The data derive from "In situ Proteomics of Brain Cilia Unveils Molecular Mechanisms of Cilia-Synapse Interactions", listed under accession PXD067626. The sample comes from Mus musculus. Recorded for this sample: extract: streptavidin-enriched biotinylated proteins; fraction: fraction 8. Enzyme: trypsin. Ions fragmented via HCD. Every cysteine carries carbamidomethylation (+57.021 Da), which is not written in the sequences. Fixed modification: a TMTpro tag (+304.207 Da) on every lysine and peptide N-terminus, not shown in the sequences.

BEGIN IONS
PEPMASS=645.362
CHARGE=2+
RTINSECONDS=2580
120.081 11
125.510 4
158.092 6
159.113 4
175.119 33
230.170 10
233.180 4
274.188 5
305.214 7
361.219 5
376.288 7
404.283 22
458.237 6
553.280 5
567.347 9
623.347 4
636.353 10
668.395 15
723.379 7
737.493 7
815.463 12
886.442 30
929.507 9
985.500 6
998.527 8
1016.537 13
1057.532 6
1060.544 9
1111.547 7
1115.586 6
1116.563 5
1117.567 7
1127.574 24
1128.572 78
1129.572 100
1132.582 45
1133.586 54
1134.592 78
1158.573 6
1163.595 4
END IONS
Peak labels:
175.12 → y1
886.44 → y7
404.28 → b1
668.40 → b3
1016.54 → b6
815.46 → b4
120.08 → immonium F
636.35 → p-H2O(2+)
567.35 → b2
929.51 → b5
998.53 → b6-H2O
376.29 → a1
305.21 → tag ion
723.38 → y6
458.24 → y4-NH3
158.09 → y1-NH3
274.19 → y2
361.22 → y3
Call: VYTFNSVR
P(correct): 99%
Also possible: none close
Mods: only the fixed ones | Share of listed intensity explained: 31% | Backbone bonds with an ion: 7 of 7 | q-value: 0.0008 | Measured neutral mass: 1288.709 Da